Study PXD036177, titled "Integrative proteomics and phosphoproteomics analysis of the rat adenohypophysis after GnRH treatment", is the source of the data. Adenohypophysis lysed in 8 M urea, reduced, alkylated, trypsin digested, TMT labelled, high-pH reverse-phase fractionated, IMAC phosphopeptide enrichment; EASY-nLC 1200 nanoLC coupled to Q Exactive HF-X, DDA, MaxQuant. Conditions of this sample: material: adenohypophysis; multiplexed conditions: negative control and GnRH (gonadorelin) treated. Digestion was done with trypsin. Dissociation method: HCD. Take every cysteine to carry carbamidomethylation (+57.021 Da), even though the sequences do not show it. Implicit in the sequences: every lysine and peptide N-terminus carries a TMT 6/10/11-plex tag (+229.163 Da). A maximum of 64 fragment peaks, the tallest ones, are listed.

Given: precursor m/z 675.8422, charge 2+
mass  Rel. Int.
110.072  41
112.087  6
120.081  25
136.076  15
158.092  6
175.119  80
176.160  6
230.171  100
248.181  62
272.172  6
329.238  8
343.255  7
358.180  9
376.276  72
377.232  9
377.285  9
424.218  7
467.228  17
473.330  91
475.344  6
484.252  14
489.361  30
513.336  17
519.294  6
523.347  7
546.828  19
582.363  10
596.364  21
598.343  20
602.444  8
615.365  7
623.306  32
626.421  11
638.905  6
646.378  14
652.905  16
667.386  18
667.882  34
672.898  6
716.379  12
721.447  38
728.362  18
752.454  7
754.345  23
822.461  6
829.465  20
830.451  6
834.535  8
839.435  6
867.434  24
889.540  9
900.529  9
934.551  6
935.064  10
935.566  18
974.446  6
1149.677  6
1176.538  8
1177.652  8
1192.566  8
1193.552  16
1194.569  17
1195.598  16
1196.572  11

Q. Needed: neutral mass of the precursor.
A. 1349.670 Da = 2 × (m/z − 1.00728).

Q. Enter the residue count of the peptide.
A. It has 9 residues.

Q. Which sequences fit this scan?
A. FMDMLPPDR
Estimated probability: 98%

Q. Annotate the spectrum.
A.
175.119 y1
484.252 y4
974.446 y8
623.306 b3
754.345 b4
867.434 b5
158.092 y1-NH3
467.228 y4-NH3
839.435 a5
112.087 immonium R-NH3
120.081 immonium F
230.171 cleaved tag

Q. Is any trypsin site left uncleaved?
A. No missed sites.

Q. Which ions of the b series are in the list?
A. b3, b4 and b5.